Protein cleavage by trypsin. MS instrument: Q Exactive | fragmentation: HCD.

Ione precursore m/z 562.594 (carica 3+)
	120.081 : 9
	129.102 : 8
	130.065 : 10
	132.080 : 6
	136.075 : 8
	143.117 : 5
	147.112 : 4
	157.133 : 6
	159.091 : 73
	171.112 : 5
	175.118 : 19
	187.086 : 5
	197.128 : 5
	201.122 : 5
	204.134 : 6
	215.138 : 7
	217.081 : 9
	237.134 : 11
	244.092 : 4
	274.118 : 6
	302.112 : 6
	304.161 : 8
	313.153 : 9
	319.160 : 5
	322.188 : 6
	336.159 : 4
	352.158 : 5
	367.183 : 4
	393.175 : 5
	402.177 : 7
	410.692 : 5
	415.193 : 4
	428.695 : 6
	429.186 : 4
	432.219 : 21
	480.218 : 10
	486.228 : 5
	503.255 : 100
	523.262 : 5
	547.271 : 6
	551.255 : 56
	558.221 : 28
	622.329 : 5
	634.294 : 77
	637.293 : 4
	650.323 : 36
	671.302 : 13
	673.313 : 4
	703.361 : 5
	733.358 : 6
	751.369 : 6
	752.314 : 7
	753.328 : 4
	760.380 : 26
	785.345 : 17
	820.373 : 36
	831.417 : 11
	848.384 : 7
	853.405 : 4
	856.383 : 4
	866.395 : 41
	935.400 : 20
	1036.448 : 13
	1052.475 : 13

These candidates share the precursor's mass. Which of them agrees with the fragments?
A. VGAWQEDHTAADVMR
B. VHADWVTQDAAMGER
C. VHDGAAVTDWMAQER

It's C: VHDGAAVTDWMAQER.

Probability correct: 99%
Assigned peaks: 143.117: internal-AV-CO, 159.091: W immonium, 171.112: internal-AV, 175.118: y1, 201.122: internal-VT, 217.081: internal-TD, 237.134: b2, 244.092: internal-DGA, 274.118: internal-DW-CO, 302.112: internal-DW, 304.161: y2, 352.158: b3, 367.183: b8-H2O^2, 402.177: y6-NH3^2, 410.692: y6^2, 415.193: y3-NH3, 432.219: y3, 480.218: b5, 486.228: y4-NH3, 503.255: y4, 523.262: a6, 551.255: b6, 622.329: a7, 634.294: y5, 650.323: b7, 733.358: b8-H2O, 751.369: b8, 785.345: y14-NH3^2, 820.373: y6, 848.384: b9-H2O, 866.395: b9, 935.400: y7, 1036.448: y8, 1052.475: b10